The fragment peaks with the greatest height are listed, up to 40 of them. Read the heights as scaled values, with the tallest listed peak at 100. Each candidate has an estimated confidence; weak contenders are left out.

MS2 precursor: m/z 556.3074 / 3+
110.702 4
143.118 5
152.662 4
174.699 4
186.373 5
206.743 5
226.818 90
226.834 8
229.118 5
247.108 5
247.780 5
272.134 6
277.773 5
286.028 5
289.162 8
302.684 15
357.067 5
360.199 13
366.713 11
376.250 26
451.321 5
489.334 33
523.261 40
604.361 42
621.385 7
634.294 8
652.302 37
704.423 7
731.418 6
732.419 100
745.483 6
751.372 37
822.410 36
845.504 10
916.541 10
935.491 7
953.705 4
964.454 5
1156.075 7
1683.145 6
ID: [+304.2071]-ALDQLAVEYAGGR
Estimated confidence: 99%
Error: -0.4 ppm
Share of listed intensity explained: 66%
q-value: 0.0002
Protein match: SMC-Scp complex subunit ScpB (Bd1977, Q6MLN0)
Residues: 139-151
Organism: Bdellovibrio bacteriovorus
Explained peaks: 289.162 = y(3), 360.199 = y(4), 523.261 = y(5), 652.302 = y(6), 751.372 = y(7), 822.410 = y(8), 935.491 = y(9), 376.250 = b(1), 489.334 = b(2), 604.361 = b(3), 732.419 = b(4), 845.504 = b(5), 916.541 = b(6), 272.134 = y(3)-17, 634.294 = y(6)-18, 704.423 = a(4), 229.118 = internal-LD

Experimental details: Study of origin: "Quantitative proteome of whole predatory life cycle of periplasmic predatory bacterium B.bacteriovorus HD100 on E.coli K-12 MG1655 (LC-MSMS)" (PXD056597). Species: Bdellovibrio bacteriovorus HD100. Conditions of this sample: strain: HD100 and K-12 MG1655; material: cell pellet; genotype: wild type; medium: Ca/HEPES buffer. enzyme=trypsin. Spectrometer: Orbitrap Fusion Lumos.